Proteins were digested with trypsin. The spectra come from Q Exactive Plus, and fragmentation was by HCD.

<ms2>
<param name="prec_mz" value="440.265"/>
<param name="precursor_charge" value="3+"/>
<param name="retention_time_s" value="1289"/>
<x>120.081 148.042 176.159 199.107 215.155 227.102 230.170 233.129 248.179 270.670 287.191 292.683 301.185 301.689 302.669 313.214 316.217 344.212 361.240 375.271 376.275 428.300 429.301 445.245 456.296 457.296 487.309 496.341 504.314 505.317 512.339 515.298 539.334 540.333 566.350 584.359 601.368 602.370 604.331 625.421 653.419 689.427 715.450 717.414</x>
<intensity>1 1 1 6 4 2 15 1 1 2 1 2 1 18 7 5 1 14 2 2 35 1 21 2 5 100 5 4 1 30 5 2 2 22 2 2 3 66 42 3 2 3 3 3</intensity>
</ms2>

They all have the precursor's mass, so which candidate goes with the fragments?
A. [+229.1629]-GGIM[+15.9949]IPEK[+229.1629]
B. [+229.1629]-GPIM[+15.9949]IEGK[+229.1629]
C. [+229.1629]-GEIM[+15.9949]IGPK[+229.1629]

Which one? A, [+229.1629]-GGIM[+15.9949]IPEK[+229.1629].

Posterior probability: 99%
What each peak is: 376.275 -> y1; 505.317 -> y2; 602.370 -> y3; 301.689 -> y3++; 715.450 -> y4; 287.191 -> b1; 344.212 -> b2; 457.296 -> b3; 604.331 -> b4; 717.414 -> b5; 487.309 -> y2-H2O; 584.359 -> y3-H2O; 292.683 -> y3-H2O++; 540.333 -> b4-CH4SO; 653.419 -> b5-CH4SO; 316.217 -> a2; 429.301 -> a3; 199.107 -> PE-CO internal; 227.102 -> PE internal; 230.170 -> cleaved tag